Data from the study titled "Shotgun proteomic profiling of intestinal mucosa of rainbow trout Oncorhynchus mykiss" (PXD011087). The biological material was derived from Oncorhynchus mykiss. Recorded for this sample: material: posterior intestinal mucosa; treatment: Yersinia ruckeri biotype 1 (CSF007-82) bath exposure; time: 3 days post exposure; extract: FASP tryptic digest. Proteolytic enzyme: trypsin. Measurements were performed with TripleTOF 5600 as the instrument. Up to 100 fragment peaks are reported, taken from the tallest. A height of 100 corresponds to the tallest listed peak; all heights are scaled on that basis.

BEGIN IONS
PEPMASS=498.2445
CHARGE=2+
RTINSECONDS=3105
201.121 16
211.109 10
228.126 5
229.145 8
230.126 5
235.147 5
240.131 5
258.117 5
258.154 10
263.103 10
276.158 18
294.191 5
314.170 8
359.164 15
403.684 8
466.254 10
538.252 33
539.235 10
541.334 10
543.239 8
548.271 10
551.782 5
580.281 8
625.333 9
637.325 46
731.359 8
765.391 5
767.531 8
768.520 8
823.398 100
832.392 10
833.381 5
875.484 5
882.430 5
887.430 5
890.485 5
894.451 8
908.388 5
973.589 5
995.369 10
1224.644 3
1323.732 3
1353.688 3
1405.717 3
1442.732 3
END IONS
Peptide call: TAWVFDEK
Conf.: confident
Mods: none | Elemental formula: C47H66N10O14 | Calculated monoisotopic mass: 994.4760 Da | Mass error: -1.6 ppm | Explained intensity: 49% | Cleavages seen: 5 of 7 | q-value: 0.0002
Ions assigned:
276.16  y2
538.25  y4
637.33  y5
823.40  y6
894.45  y7
359.16  b3
403.68  y6-NH3++
263.10  int. FD